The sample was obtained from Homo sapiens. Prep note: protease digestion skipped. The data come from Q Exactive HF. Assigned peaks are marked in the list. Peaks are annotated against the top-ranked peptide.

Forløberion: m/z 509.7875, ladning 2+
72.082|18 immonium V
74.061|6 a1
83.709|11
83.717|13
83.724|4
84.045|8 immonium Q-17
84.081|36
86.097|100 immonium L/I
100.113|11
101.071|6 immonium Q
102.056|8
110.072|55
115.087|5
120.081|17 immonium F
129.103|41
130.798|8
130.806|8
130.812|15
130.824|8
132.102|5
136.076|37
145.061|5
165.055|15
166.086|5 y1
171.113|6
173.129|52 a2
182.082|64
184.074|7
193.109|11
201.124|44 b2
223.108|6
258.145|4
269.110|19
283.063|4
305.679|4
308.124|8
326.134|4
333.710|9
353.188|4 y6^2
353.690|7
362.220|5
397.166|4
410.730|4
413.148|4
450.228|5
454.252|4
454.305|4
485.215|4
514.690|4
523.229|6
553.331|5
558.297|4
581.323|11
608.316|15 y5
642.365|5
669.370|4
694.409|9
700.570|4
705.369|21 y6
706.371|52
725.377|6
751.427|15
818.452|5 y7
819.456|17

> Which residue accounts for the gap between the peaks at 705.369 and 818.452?
Subtraction gives 113.083, which matches the residue mass of leucine or isoleucine (L/I) (113.084).

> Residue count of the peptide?
9 residues long.

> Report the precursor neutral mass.
1017.560 Da, which is the difference m/z − 1.00728 multiplied by 2.

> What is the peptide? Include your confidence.
TVLPSAQRF
Reliability: 0.95
Close rivals: none in contention

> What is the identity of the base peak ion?
m/z 86.097 is identified as immonium L/I, representing the immonium ion of leucine or isoleucine.

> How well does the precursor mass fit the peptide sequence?
Expected m/z 509.7876; deviation -0.3 ppm.

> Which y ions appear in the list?
y1, y5, y6 and y7.